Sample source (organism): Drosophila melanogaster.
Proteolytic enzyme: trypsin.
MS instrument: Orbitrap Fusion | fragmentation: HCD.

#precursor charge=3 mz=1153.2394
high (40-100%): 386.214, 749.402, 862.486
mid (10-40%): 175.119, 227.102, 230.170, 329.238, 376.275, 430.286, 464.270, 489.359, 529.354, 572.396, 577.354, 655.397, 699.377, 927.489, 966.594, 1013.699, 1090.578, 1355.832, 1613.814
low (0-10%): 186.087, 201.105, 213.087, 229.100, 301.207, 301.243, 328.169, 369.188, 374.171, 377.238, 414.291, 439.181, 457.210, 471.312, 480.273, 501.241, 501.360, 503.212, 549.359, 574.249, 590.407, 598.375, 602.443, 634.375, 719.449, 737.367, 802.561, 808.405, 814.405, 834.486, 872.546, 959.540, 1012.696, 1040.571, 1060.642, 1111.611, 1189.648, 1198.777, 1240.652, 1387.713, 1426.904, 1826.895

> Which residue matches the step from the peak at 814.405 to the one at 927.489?
Measured gap 113.084 versus residue mass 113.084: a match to leucine or isoleucine (L/I).

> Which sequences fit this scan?
[TMT6plex]-ALGYDLPMVEEGQPDPEFEAILDVVDPNR, probability 0.99

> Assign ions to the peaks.
386.214 y(3) | 749.402 b(5) | 862.486 b(6) | 230.170 whole tag | 1090.578 b(8) | 227.102 int PE | 699.377 y(6) | 1613.814 y(14) | 175.119 y(1) | 927.489 y(8) | 369.188 y(3)-NH3 | 414.291 b(2) | 229.100 int PM | 301.207 b(1) | 1111.611 y(10) | 471.312 b(3) | 1189.648 b(9) | 634.375 b(4) | 213.087 int PD | 503.212 int PEFE | 959.540 b(7) | 814.405 y(7) | 574.249 int PEFEA | 834.486 a(6) | 374.171 int PEF | 501.241 y(4) | 1040.571 y(9) | 328.169 int PMV | 457.210 int DLPM | 186.087 int GQ | 201.105 int PM-CO | 1826.895 b(15)-H2O | 1387.713 y(12) | 439.181 int PDPE | 1240.652 y(11)